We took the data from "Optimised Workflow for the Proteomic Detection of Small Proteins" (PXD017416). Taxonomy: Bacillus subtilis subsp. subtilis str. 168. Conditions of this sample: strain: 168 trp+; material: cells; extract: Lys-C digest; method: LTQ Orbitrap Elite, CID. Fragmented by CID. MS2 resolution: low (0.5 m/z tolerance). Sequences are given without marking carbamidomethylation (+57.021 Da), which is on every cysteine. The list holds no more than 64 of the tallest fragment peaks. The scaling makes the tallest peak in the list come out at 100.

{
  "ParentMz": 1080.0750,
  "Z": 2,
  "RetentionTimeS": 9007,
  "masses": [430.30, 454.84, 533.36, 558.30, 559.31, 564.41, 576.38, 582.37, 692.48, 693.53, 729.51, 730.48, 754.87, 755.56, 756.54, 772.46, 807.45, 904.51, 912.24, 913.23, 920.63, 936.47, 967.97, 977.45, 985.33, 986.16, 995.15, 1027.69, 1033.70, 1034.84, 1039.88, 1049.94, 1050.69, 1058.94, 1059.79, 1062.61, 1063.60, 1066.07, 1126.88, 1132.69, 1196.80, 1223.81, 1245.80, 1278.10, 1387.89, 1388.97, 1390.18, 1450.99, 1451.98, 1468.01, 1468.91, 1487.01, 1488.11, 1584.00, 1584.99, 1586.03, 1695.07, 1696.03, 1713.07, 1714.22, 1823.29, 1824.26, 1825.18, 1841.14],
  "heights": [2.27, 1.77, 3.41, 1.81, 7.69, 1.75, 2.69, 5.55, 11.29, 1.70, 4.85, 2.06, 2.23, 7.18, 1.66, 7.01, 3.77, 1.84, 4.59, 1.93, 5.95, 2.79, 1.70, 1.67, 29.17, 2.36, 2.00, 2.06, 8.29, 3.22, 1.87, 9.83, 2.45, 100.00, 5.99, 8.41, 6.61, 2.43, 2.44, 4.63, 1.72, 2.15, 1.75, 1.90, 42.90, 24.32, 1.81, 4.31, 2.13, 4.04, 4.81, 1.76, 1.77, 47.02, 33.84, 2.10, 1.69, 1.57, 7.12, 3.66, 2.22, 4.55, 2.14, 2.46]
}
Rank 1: (+43.01)-FKQEPVPSAVILDMLETAK
Reliability: 85%
Mods: carbamylation on the N-terminus; Elemental formula: C97H159N23O30S; Calculated monoisotopic mass: 2158.1344 Da; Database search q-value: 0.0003; From protein: Putative NAD(P)H nitroreductase YfhC (yfhC, O31571); Protein positions: 26-44; Measured neutral mass: 2158.135 Da
Labelled peaks: 1584.00 = y15+ | 1387.89 = y13+ | 1584.99 = y15+ M+1 | 985.33 = y18++ | 1388.97 = y13+ M+1 | 692.48 = y6+ | 1033.70 = y9+ | 559.31 = b4-NH3+ | 755.56 = b6-NH3+ | 1713.07 = y16+ | 772.46 = b6+ | 920.63 = y8+ | 1468.91 = y14-H2O+ | 1132.69 = y10+ | 1450.99 = b13-NH3+ | 1468.01 = b13+ | 807.45 = y7+ | 1714.22 = y16+ M+1 | 1034.84 = y9+ M+1 | 576.38 = b4+ | 1126.88 = b10+ | 430.30 = b3-NH3+ | 1451.98 = b13-NH3+ M+1 | 1027.69 = b9+ | 693.53 = y6+ M+1 | 756.54 = b6-NH3+ M+1